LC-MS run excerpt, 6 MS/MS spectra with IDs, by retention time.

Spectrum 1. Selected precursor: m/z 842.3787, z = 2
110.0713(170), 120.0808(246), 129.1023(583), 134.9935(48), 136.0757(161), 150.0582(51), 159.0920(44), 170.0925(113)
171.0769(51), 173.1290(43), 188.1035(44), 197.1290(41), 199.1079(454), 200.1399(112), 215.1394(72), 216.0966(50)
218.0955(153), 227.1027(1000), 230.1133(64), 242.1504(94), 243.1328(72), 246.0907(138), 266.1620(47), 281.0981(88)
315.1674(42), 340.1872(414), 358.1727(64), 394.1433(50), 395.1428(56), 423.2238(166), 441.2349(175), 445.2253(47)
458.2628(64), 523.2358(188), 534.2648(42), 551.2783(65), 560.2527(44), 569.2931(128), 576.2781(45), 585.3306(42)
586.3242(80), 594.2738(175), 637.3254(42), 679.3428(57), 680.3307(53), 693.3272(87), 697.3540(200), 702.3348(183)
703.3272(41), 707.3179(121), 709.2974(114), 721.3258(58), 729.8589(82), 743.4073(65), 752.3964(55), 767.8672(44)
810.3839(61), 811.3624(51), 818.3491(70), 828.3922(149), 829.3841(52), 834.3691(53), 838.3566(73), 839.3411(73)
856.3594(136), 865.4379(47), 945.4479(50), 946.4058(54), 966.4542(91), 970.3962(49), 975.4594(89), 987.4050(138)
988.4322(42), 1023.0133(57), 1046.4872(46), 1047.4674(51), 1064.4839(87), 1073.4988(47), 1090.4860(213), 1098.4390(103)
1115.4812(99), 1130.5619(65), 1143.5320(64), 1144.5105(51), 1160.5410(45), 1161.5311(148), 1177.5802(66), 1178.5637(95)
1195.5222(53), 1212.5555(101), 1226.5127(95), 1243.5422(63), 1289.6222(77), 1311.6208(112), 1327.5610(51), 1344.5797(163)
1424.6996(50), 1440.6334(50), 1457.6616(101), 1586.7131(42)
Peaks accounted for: 150.0582 y1 +M | 281.0981 y2 +M | 395.1428 y3 +N | 523.2358 y4 +K | 594.2738 y5 +A | 709.2974 y6 +D | 856.3594 y7 +F | 987.4050 y8 +M | 1115.4812 y9 +Q | 1243.5422 y10 +Q | 1344.5797 y11 +T | 1457.6616 y12 +L | 1586.7131 y13 +E | 227.1027 b2 +PE | 340.1872 b3 +L | 441.2349 b4 +T | 569.2931 b5 +Q | 697.3540 b6 +Q | 828.3922 b7 +M | 975.4594 b8 +F | 1090.4860 b9 +D | 1161.5311 b10 +A | 1289.6222 b11 +K | 702.3348 b12^2+ +N | 838.3566 y7-18 | 839.3411 y7-17 | 970.3962 y8-17 | 1098.4390 y9-17 | 1226.5127 y10-17 | 1327.5610 y11-17 | 1440.6334 y12-17 | 423.2238 b4-18 | 551.2783 b5-18 | 679.3428 b6-18 | 680.3307 b6-17 | 810.3839 b7-18 | 811.3624 b7-17 | 1144.5105 b10-17 | 693.3272 b12-18^2+ | 199.1079 a2 | 197.1290 internal LT-18 | 200.1399 internal AK | 215.1394 internal LT | 218.0955 internal NM-28 | 230.1133 internal TQ | 243.1328 internal EL | 246.0907 internal NM | 315.1674 internal DAK | 358.1727 internal TQQ | 394.1433 internal MFD | 445.2253 internal AKNM | 120.0808 imm. F
Candidate: PELTQQMFDAKNMM, 99%

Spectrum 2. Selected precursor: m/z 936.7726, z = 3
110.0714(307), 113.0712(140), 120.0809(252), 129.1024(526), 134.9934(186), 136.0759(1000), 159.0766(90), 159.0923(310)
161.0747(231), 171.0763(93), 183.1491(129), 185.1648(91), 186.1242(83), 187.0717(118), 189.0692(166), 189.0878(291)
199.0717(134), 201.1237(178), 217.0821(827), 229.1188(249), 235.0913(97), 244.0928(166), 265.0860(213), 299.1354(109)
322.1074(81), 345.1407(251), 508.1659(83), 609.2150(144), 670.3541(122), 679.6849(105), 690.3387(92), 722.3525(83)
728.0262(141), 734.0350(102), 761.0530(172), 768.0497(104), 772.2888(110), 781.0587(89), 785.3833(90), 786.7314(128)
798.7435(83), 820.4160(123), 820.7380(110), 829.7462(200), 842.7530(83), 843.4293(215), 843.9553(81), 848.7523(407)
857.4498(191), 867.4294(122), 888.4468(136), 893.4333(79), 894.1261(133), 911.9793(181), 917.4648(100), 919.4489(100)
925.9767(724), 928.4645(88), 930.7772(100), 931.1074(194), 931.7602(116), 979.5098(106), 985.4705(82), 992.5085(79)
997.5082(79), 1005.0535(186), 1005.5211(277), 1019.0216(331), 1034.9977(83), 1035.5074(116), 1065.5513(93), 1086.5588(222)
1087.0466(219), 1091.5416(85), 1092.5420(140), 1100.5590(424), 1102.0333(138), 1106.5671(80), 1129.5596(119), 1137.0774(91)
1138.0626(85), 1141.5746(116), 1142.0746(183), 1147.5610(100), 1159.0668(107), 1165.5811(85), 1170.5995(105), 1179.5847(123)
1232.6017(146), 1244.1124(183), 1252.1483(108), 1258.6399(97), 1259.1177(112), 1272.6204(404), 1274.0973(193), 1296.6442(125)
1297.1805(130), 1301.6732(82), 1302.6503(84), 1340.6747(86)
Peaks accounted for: 265.0860 y2 +MD | 322.1074 y3 +G | 508.1659 y5 +GE | 609.2150 y6 +T | 772.2888 y7 +Y | 1159.0668 y19^2+ | 1232.6017 y20^2+ +F | 217.0821 b2 +SE | 345.1407 b3 +Q | 857.4498 b14^2+ | 925.9767 b15^2+ +H | 1019.0216 b16^2+ +W | 1100.5590 b17^2+ +Y | 1179.5847 b19^2+ +TG | 1244.1124 b20^2+ +E | 1272.6204 b21^2+ +G | 199.0717 b2-18 | 917.4648 b15-17^2+ | 1091.5416 b17-18^2+ | 1142.0746 b18-18^2+ | 1170.5995 b19-18^2+ | 189.0878 a2 | 930.7772 prec-18^3+ | 931.1074 prec-17^3+ | 159.0766 internal TG | 161.0747 internal GM-28 | 187.0717 internal GE | 189.0692 internal GM | 244.0928 internal GEG | 110.0714 imm. H | 120.0809 imm. F | 136.0759 imm. Y | 159.0923 imm. W
Candidate: SEQFTAMFRRKAFLHWYTGEGMD, 99%

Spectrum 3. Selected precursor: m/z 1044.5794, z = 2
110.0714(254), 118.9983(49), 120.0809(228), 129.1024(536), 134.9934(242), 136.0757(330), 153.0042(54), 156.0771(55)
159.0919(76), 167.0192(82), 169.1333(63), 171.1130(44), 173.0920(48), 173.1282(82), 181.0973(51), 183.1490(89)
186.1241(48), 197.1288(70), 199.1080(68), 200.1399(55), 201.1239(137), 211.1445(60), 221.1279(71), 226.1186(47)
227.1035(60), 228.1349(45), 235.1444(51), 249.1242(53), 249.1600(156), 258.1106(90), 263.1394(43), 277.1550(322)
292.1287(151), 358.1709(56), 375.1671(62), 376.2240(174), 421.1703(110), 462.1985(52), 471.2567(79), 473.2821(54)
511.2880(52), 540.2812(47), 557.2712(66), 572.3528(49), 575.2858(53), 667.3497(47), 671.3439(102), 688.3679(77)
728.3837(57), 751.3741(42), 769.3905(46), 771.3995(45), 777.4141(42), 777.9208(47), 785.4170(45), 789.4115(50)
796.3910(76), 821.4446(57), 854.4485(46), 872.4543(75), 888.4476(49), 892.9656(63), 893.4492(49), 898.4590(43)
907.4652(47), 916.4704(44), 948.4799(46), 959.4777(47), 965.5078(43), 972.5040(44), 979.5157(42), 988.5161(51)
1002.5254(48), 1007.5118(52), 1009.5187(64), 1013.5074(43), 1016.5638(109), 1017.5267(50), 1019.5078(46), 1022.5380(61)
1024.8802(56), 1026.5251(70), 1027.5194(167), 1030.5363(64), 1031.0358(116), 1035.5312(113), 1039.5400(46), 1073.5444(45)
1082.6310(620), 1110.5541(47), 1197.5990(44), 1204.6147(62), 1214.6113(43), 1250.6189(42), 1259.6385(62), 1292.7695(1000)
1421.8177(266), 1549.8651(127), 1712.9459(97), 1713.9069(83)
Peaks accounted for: 473.2821 y4 | 572.3528 y5 +V | 1082.6310 y10 | 1292.7695 y12 +PI | 1421.8177 y13 +E | 1549.8651 y14 +Q | 1712.9459 y15 +Y | 277.1550 b2 +YL | 376.2240 b3 +V | 667.3497 b5 +YQ | 796.3910 b6 +E | 893.4492 b7 +P | 1204.6147 b10 +IPT | 171.1130 y2-18 | 988.5161 b8-18 | 249.1600 a2 | 421.1703 internal YQE | 511.2880 internal PTAQL | 136.0757 imm. Y
Candidate: YLVYQEPIPTAQLVQRVA, 99%

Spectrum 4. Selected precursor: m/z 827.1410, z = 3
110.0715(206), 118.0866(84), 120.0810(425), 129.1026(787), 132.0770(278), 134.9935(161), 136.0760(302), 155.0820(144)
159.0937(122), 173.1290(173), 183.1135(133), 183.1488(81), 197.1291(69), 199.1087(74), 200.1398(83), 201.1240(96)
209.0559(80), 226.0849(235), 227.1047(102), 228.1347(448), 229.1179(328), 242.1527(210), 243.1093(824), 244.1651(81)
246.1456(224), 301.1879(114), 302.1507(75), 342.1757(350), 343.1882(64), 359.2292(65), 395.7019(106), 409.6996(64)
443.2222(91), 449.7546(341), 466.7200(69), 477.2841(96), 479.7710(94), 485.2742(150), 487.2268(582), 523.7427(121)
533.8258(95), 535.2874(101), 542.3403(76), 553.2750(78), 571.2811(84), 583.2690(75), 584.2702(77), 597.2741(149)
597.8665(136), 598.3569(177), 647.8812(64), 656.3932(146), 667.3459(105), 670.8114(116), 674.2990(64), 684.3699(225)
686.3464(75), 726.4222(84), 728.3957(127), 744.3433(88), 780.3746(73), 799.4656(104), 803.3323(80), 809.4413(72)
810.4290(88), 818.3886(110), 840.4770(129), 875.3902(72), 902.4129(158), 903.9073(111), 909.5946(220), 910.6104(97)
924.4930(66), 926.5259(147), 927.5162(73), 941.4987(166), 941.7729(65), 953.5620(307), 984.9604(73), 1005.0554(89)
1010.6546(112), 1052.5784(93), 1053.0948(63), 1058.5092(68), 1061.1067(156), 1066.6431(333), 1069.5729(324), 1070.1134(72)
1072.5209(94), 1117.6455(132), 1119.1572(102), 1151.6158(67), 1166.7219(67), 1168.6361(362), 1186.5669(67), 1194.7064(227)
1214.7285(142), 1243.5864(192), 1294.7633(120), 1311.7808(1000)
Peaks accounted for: 118.0866 y1 +V | 246.1456 y2 +Q | 359.2292 y3 +L | 909.5946 y8 | 1214.7285 y11 +GFT | 1311.7808 y12 +P | 656.3932 y12^2+ | 1119.1572 y20^2+ | 243.1093 b2 +NQ | 342.1757 b3 +V | 443.2222 b4 +T | 571.2811 b5 +Q | 684.3699 b6 +L | 941.4987 b8 +KE | 1069.5729 b9 +Q | 535.2874 b9^2+ | 1168.6361 b10 +V | 1061.1067 b19^2+ | 1117.6455 b20^2+ +L | 228.1347 y2-18 | 229.1179 y2-17 | 1294.7633 y12-17 | 647.8812 y12-17^2+ | 226.0849 b2-17 | 553.2750 b5-18 | 667.3459 b6-17 | 1151.6158 b10-17 | 1052.5784 b19-17^2+ | 302.1507 internal PGF | 485.2742 internal KEQV | 120.0810 imm. F
Candidate: NQVTQLKEQVPGFTPRLAILQV, 99%

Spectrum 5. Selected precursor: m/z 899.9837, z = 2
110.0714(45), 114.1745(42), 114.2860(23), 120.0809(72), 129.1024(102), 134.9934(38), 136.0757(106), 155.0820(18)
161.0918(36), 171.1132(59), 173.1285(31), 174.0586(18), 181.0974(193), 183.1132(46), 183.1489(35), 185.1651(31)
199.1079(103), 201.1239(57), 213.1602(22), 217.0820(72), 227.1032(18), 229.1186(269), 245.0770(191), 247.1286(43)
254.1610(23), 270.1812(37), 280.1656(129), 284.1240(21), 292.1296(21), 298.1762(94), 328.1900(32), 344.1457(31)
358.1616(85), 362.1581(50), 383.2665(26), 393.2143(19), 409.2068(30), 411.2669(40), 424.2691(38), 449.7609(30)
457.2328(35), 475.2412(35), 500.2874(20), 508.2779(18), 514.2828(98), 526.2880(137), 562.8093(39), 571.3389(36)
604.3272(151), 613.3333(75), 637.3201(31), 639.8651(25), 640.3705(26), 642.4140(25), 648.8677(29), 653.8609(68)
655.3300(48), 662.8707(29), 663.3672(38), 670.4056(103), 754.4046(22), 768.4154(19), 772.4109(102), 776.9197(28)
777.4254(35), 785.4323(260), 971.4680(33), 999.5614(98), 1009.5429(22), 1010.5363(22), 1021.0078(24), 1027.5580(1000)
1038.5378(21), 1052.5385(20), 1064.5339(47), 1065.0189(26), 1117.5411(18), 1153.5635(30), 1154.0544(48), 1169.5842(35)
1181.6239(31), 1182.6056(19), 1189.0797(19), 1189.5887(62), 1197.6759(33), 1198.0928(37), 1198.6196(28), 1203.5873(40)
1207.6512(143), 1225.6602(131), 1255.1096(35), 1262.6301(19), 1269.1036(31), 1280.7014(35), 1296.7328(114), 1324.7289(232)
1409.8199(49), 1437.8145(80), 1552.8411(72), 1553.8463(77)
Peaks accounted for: 247.1286 y2 +EV | 362.1581 y3 +D | 475.2412 y4 +I | 772.4109 y7 +PTV | 254.1610 b2 +PR | 424.2691 b4 +AV | 571.3389 b5 +F | 670.4056 b6 +V | 785.4323 b7 +D | 449.7609 b8^2+ +L | 1027.5580 b9 +E | 514.2828 b9^2+ | 562.8093 b10^2+ +P | 1225.6602 b11 +T | 613.3333 b11^2+ | 1324.7289 b12 +V | 662.8707 b12^2+ | 1437.8145 b13 +I | 1552.8411 b14 +D | 776.9197 b14^2+ | 229.1186 y2-18 | 344.1457 y3-18 | 457.2328 y4-18 | 754.4046 y7-18 | 1009.5429 b9-18 | 1010.5363 b9-17 | 1207.6512 b11-18 | 604.3272 b11-18^2+ | 653.8609 b12-18^2+ | 642.4140 a6 | 999.5614 a9 | 1296.7328 a12 | 1409.8199 a13 | 171.1132 internal AV | 173.1285 internal TV-28 | 181.0974 internal PT-18 | 183.1132 internal TV-18 | 185.1651 internal VI-28 | 199.1079 internal PT | 201.1239 internal TV | 213.1602 internal VI | 217.0820 internal DE-28 | 227.1032 internal EP | 245.0770 internal DE | 280.1656 internal PTV-18 | 298.1762 internal PTV | 328.1900 internal VDL | 358.1616 internal DLE | 526.2880 internal PTVID | 655.3300 internal PTVIDE | 120.0809 imm. F | 663.3672 b12^2+ isotope | 777.4254 b14^2+ isotope | 1553.8463 b14 isotope
Candidate: PRAVFVDLEPTVIDEV, 99%

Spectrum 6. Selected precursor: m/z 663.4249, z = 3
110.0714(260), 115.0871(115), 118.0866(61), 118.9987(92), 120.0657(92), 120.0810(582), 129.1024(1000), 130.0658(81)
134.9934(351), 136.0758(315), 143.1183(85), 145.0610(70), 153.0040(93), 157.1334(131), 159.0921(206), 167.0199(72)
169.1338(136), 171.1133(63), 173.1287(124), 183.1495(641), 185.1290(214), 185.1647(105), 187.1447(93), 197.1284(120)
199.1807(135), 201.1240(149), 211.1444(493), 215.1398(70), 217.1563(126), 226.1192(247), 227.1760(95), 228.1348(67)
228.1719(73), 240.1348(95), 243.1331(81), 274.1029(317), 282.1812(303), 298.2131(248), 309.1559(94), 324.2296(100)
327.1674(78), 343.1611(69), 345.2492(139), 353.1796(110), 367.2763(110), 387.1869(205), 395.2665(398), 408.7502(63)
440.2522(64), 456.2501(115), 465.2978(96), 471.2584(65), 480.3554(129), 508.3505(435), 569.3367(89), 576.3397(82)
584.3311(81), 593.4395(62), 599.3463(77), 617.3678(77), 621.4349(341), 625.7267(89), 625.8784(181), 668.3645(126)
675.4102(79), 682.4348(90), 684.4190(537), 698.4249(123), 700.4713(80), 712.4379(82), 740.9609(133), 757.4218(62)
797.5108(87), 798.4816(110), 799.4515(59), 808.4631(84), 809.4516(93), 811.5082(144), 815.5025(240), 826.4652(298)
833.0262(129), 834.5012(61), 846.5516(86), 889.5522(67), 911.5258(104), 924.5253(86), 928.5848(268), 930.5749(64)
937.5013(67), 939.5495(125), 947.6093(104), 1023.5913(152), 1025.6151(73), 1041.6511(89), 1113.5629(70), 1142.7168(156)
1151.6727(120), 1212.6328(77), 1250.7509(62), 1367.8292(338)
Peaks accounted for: 118.0866 y1 +V | 217.1563 y2 +V | 345.2492 y3 +K | 173.1287 y3^2+ | 700.4713 y6 +QKV | 815.5025 y7 +D | 928.5848 y8 +L | 1142.7168 y10 +TL | 1367.8292 y12 +PQ | 684.4190 y12^2+ | 740.9609 y13^2+ +L | 797.5108 y14^2+ +L | 833.0262 y15^2+ +A | 625.7267 y17^3+ +PL | 211.1444 b2 +LP | 324.2296 b3 +L | 395.2665 b4 +A | 508.3505 b5 +L | 621.4349 b6 +L | 846.5516 b8 +PQ | 798.4816 y7-17 | 675.4102 y12-18^2+ | 930.5749 b9-17 | 183.1495 a2 | 480.3554 a5 | 593.4395 a6 | 282.1812 internal PLA | 298.2131 internal LAL | 309.1559 internal PQT-18 | 327.1674 internal PQT | 440.2522 internal LPQT | 471.2584 internal DQKV | 668.3645 internal PQTLLD
Candidate: LPLALLPQTLLDQKVKVV, 99%

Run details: The study covers Escherichia coli and Homo sapiens. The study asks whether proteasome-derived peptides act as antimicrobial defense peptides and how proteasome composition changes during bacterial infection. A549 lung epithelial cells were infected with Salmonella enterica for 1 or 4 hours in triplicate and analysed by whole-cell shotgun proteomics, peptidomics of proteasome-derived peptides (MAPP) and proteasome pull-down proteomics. Sample details: strain: A549; material: cells. No protease was used to prepare these peptides. These are HCD spectra acquired on Orbitrap Exploris 480.